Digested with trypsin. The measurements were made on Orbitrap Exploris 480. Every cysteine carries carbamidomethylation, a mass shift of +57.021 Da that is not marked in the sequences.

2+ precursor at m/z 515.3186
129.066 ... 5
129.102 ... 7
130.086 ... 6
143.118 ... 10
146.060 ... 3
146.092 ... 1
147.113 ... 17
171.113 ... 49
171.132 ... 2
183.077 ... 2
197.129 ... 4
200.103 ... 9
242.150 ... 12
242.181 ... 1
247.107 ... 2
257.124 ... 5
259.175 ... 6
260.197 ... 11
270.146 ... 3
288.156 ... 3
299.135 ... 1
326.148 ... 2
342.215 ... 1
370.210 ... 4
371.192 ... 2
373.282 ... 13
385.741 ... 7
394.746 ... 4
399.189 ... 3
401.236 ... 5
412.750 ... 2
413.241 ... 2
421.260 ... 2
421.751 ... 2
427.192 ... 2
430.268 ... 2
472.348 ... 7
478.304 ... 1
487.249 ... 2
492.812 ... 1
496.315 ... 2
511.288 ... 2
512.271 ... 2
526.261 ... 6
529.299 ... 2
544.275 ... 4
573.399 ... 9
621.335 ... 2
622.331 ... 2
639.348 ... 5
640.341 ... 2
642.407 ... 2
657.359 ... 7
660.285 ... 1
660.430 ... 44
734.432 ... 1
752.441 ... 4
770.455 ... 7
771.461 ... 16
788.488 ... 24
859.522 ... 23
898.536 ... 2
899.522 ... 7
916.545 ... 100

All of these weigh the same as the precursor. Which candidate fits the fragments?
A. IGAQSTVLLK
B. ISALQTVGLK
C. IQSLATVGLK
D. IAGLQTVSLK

A, sequence IGAQSTVLLK.

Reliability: almost certain
Annotated peaks: internal-GA 129.066; y1-H2O 129.102; y1-NH3 130.086; a2 143.118; y1 147.113; b2 171.113; internal-AQ 200.103; b3 242.150; internal-GAQ 257.124; y2 260.197; internal-STV-H2O 270.146; internal-STV 288.156; a4 342.215; b4 370.210; y3 373.282; y7-H2O²⁺ 385.741; y7²⁺ 394.746; y8-H2O²⁺ 421.260; y8-NH3²⁺ 421.751; y8²⁺ 430.268; y4 472.348; y5 573.399; b7-H2O 639.348; b7 657.359; y6 660.430; b8-H2O 752.441; y7-NH3 771.461; y7 788.488; y8 859.522; y9-H2O 898.536; y9-NH3 899.522; y9 916.545